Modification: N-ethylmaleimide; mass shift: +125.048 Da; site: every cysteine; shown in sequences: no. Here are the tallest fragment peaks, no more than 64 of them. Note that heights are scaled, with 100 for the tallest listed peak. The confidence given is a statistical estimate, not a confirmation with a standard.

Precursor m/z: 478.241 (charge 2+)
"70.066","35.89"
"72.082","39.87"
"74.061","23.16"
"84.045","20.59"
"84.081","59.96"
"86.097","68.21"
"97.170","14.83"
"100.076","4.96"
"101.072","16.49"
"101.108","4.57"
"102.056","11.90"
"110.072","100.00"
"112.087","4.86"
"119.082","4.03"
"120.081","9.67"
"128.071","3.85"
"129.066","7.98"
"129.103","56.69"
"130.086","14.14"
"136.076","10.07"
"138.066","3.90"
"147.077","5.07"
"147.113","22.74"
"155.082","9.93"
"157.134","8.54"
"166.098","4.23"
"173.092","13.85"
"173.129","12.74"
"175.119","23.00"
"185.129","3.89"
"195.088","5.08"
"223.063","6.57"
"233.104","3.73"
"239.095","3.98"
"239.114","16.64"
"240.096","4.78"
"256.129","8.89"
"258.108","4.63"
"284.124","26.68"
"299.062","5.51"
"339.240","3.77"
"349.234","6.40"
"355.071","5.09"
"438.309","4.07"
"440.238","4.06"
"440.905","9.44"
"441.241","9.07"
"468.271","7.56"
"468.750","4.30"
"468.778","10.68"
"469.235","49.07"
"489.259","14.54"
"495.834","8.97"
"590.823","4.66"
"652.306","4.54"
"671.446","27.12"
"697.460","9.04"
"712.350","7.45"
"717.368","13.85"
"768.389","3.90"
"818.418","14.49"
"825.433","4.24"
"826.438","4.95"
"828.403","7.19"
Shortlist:
- HTLDWQR - moderate, 70%
- HTIDWQR - very weak, 15%
Precursor neutral mass: 954.467 Da
Identified fragments for the leading candidate:
74.061,immonium T
84.045,immonium Q-NH3
86.097,immonium L/I
101.072,immonium Q
110.072,immonium H
112.087,immonium R-NH3
175.119,y1
239.114,b2
469.235,p-H2O(2+)
489.259,y3
717.368,y5
818.418,y6

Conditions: Organism(s): Drosophila melanogaster. Recorded for this sample: strain: S2R+; material: cells; genotype: control knockdown (lacZ dsRNA). Protease: trypsin. Note that the data were acquired on Q Exactive Plus with HCD fragmentation.